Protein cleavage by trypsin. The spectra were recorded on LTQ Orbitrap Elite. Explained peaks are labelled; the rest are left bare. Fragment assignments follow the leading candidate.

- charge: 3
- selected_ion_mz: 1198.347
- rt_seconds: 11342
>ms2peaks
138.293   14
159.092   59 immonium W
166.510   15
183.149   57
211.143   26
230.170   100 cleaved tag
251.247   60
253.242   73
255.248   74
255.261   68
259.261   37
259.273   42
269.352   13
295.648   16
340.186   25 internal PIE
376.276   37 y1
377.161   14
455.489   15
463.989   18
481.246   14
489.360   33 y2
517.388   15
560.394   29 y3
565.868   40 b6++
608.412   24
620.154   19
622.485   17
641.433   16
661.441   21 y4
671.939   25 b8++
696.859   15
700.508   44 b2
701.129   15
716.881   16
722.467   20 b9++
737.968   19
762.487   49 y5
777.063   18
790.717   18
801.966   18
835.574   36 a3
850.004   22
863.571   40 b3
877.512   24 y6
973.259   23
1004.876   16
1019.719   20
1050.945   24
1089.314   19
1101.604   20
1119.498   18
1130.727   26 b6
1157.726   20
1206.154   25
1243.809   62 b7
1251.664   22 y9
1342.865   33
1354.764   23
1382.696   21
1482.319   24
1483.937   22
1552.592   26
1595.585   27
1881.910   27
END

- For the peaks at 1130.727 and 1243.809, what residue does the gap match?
  The gap equals 113.082 and corresponds to leucine or isoleucine (L/I), which has a residue mass of 113.084.

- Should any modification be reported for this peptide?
  Yes. Modification list: a TMT 6/10/11-plex tag on the N-terminus, a TMT 6/10/11-plex tag on K2 and a TMT 6/10/11-plex tag on K27.

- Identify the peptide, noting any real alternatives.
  {"[+229.1629]-LK[+229.1629]YPIGLVTSAWGGTPIETWSDTTALK[+229.1629]": 0.99}

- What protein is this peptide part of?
  Sialate O-acetylesterase (MGAL_10B088044, A0A8B6FQ59), residues 208 to 234.

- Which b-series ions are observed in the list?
  b2, b3, b6, b7, b8 and b9.